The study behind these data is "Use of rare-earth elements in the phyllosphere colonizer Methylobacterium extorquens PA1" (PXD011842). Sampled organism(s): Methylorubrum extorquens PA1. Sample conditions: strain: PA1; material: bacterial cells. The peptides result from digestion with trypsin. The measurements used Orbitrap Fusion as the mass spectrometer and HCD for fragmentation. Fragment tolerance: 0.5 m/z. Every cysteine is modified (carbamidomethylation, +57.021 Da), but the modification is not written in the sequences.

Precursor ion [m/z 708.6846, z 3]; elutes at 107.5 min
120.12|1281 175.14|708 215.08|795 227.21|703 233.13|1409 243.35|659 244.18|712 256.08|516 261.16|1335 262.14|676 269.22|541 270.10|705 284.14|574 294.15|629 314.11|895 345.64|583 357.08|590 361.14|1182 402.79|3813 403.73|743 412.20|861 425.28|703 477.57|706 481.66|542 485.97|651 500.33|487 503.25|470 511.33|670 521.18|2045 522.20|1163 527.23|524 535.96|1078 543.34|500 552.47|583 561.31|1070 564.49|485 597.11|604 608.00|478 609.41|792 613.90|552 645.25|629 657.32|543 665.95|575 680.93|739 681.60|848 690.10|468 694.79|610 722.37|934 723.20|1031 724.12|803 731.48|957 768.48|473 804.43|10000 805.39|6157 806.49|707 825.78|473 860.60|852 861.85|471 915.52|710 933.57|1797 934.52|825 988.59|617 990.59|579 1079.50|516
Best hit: IFFQWLENIEPWCVSR
ID confidence: almost certain, 99%
Not ruled out: none in contention
Modifications: only the fixed ones
Elemental formula: C101H142N24O25S
Matched intensity: 49%
Organism: Methylorubrum extorquens
Residues the ladder does not order: I1-F2, F3-W5, E7-I9, P11-W12, V14-S15
Labelled peaks:
804.43  y6
805.39  y6 13C
402.79  y6^2
521.18  y4
933.57  y7
233.13  a2
261.16  b2
120.12  F immonium
361.14  y3
722.37  b5
934.52  y7 13C
175.14  y1
645.25  y10^2
503.25  y4-H2O